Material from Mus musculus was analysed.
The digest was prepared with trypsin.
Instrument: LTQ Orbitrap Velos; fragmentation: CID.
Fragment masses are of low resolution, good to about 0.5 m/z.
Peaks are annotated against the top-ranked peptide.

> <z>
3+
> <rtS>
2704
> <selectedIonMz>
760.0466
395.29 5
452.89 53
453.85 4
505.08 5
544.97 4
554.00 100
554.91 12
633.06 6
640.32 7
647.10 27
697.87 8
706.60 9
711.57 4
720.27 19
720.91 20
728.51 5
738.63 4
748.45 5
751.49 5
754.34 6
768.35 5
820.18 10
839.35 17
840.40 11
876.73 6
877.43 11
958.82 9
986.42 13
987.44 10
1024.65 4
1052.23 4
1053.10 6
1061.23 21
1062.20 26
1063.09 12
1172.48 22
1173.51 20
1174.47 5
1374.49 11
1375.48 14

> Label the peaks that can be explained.
b6++ = 554.00, b4++ = 452.89, b7++ = 647.10, y9+ = 1172.48, y9+ M+1 = 1173.51, b8++ = 720.27, y7+ = 839.35, y8+ = 986.42, b11++ = 877.43, y11+ = 1374.49, y7+ M+1 = 840.40, y8+ M+1 = 987.44, b10++ = 820.18, b12++ = 958.82, y5+ = 640.32, precursor-H2O+++ = 754.34, b3++ = 395.29, y6+ = 768.35, b8-H2O++ = 711.57

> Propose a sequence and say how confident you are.
(tmt)-K(tmt)AMDSDWFAQNYMGR
ID confidence: 0.99
Other contenders: n/a

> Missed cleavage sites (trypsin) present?
Count: 1. Location: after K1.